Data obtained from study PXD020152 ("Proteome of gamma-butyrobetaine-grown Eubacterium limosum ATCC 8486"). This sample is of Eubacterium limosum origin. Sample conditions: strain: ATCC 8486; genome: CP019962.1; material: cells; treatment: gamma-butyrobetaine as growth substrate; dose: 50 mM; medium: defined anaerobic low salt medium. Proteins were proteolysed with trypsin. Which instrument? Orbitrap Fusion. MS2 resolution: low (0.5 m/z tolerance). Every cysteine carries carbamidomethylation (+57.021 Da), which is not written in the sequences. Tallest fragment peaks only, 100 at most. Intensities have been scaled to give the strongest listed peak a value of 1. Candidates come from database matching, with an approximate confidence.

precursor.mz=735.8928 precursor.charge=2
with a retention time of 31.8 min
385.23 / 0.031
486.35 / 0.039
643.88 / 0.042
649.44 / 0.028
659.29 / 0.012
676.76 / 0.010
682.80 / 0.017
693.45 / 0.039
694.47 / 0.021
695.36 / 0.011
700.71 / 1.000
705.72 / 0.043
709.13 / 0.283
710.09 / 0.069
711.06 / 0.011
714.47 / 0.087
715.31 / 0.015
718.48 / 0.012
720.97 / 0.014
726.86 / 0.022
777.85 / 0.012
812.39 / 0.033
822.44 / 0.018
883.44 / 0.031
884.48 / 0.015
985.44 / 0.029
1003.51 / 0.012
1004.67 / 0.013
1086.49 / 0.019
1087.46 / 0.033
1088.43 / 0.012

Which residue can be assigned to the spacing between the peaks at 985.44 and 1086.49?
A residue mass of 101.05, that of threonine (T), matches the observed gap of 101.05.

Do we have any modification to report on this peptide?
No, none to report.

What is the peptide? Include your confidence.
1) AIAQGFAYYTPIR 0.99

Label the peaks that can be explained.
385.23 is y3 +PIR, 486.35 is y4 +T, 649.44 is y5 +Y, 812.39 is y6 +Y, 883.44 is y7 +A, 1087.46 is y9 +GF, 643.88 is y11(2+) +AQ, 700.71 is y12(2+) +I, 659.29 is b7, 985.44 is b9 +YY, 1086.49 is b10 +T, 726.86 is parent-H2O(2+), 884.48 is y7 13C, 1088.43 is y9 13C

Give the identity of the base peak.
The m/z 700.71 peak is y12(2+), meaning the last 12 residues (IAQGFAYYTPIR), charge 2+.

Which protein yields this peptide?
Butyryl-CoA:acetate CoA-transferase (PTZ04_12760, A0ABT5UTF7), residues 92 to 104 (not unique: other genes encoding it, 3).